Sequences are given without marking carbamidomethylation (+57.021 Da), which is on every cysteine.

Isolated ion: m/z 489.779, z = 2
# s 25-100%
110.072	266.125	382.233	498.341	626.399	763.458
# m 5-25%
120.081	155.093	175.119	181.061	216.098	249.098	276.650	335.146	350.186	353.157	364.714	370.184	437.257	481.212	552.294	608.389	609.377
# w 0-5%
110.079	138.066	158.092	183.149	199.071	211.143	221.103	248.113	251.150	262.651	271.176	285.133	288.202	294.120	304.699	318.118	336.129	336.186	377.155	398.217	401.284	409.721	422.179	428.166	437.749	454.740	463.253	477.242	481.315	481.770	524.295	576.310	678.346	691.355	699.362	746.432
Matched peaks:
175.119	y1+ +R
288.202	y2+ +I
401.284	y3+ +I
498.341	y4+ +P
626.399	y5+ +Q
763.458	y6+ +H
382.233	y6++
216.098	b2+ +SQ
353.157	b3+ +H
481.212	b4+ +Q
691.355	b6+ +PI
158.092	y1-NH3+
271.176	y2-NH3+
481.315	y4-NH3+
609.377	y5-NH3+
746.432	y6-NH3+
437.749	y7-NH3++
199.071	b2-NH3+
335.146	b3-H2O+
336.129	b3-NH3+
183.149	int. PI-CO
211.143	int. PI
266.125	int. QH
110.072	imm. H
Top candidate: SQHQPIIR (prob. 99%)
Mods: none | Molecular formula: C42H71N15O12 | Bond coverage: 6 of 7 | Precursor neutral mass: 977.543 Da | Order not shown by the fragments: S1-Q2

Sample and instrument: Origin (species): Homo sapiens. Fragmentation | HCD.